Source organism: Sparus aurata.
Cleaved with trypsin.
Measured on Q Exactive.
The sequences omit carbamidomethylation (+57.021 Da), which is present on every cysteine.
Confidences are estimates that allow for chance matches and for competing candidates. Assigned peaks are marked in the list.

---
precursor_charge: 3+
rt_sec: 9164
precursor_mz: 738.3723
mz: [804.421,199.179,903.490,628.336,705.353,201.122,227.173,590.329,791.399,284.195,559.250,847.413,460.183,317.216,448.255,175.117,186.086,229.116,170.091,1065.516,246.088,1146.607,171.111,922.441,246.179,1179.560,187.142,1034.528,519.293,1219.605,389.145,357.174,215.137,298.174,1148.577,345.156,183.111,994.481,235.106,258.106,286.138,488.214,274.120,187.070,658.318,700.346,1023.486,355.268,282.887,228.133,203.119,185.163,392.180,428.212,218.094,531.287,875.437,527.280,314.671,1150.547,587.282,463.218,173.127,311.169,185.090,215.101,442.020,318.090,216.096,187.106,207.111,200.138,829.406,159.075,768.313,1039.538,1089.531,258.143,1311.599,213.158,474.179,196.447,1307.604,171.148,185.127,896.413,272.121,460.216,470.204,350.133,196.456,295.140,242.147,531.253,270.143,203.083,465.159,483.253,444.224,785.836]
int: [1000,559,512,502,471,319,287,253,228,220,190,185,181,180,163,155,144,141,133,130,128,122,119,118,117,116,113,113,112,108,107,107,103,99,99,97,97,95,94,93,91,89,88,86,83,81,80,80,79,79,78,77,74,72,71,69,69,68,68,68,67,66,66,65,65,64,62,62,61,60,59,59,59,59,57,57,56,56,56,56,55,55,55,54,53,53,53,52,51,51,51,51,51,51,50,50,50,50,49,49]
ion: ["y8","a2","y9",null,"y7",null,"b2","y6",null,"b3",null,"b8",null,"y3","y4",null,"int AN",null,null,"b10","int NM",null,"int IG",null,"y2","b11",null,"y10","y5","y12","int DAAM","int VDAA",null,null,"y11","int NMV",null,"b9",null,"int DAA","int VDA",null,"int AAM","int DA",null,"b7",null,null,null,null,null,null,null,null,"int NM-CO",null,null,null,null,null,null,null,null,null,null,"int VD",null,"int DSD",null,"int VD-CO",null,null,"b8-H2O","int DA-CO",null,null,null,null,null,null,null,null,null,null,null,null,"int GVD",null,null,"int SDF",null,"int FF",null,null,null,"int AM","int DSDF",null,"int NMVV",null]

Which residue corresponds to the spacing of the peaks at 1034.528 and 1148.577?
Gap 114.049: asparagine (N), residue mass 114.043.

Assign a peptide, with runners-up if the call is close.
{"IIGVDSDFFANMVVDAAMAVK": 0.99}
Apparently also in the isolation window: DLYANTVLSGGTTMYPGIADR, 3+, precursor 739.03. Ions: y1 (175.117), b2 (229.116), b3 (392.180), b4 (463.218), y5 (531.287), y6 (628.336), y7 (791.399), y8 (922.441), y9 (1023.486)